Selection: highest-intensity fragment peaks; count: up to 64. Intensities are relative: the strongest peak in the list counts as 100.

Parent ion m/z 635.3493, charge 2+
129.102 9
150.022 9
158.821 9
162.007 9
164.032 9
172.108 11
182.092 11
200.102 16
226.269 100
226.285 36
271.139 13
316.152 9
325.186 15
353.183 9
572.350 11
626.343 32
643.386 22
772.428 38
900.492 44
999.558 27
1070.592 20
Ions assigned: 172.108 (a2+); 182.092 (b2-H2O+); 200.102 (b2+); 271.139 (b3+); 353.183 (b4-NH3+); 572.350 (y6+); 626.343 (prec-H2O++); 643.386 (y7+); 772.428 (y8+); 900.492 (y9+); 999.558 (y10+); 1070.592 (y11+)
Match: QAAVQEAAAAALR, probability 99%
Formula: C53H92N18O18
Share of listed intensity explained: 55%
From protein: ubiquitinyl hydrolase 1 (CHLRE_14g629300v5, A0A2K3CYM2)
Species: Chlamydomonas reinhardtii
Order not shown by the fragments: Q1-A2, A8-R13

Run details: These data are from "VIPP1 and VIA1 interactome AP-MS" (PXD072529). Species listed for the study: Synechocystis sp. PCC 6803 and Chlamydomonas reinhardtii. Recorded for this sample: extract: co-immunoprecipitation eluate, in-gel trypsin digest. The digesting enzyme was trypsin. Fragmented using HCD.